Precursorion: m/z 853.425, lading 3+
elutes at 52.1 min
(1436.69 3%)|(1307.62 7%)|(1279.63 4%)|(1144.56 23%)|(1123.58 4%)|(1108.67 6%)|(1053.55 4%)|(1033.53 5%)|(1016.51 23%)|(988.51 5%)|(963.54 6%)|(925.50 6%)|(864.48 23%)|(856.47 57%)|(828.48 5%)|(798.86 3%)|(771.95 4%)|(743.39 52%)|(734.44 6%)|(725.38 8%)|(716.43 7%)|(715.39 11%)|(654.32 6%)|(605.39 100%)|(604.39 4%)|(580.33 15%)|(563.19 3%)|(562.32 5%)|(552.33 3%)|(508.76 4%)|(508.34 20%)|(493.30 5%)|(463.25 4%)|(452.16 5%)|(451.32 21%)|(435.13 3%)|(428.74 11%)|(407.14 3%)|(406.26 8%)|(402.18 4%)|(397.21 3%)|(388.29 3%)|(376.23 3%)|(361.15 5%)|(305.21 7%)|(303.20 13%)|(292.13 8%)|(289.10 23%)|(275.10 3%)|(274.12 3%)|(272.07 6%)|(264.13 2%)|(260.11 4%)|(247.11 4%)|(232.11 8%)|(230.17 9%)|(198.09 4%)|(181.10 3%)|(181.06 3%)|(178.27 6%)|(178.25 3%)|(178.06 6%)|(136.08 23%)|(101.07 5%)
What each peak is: none
Matches: not identified

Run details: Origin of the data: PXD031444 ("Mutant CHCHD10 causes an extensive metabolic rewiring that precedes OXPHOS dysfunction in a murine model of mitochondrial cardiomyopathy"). Sample source (organism): Mus musculus. Experimental condition: material: heart. The proteins had been digested by trypsin. Recorded with HCD fragmentation (instrument: Orbitrap Fusion Lumos).